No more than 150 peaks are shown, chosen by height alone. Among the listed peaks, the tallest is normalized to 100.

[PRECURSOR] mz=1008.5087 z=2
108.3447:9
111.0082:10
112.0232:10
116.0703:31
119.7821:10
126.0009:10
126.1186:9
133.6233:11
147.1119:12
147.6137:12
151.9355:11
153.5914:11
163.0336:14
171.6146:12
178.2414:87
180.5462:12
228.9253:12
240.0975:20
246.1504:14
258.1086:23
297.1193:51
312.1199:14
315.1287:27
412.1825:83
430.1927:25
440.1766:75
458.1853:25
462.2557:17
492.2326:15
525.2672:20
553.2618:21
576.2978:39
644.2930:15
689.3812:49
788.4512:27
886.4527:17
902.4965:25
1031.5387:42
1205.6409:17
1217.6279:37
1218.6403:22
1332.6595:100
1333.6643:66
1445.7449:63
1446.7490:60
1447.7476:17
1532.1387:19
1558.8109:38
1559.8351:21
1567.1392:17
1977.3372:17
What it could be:
- EQGEIIDSIENVLNDSIK (confidence 0.99)
Modifications: none; Molecular formula: C85H142N22O34; Theoretical neutral mass: 2015.0059 Da; Explained intensity: 25%; Bond coverage: 9 of 17; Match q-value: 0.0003; Measured neutral mass: 2015.003 Da; Order not shown by the fragments: E1-Q2, E4-I9, D15-I17
Peaks accounted for:
| m/z | ion |
|---|---|
| 297.1193 | b3-H2O |
| 689.3812 | y6 |
| 1031.5387 | y9 |
| 576.2978 | y5 |
| 315.1287 | b3 |
| 788.4512 | y7 |
| 430.1927 | internal LNDS |
| 902.4965 | y8 |
| 258.1086 | b2 |
| 240.0975 | b2-H2O |
| 462.2557 | y4 |
| 147.1119 | y1 |

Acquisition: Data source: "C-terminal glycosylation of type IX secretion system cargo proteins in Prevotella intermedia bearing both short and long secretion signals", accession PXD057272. Origin (species): Prevotella intermedia ATCC 25611 = DSM 20706. Experimental condition: strain: ATCC 25611; medium: brain-heart infusion and tryptic soy broth with hemin, vitamin K and cysteine; time: 24 h growth. Proteolysis was carried out with trypsin. Instrument: Orbitrap Fusion Lumos (fragmentation by HCD).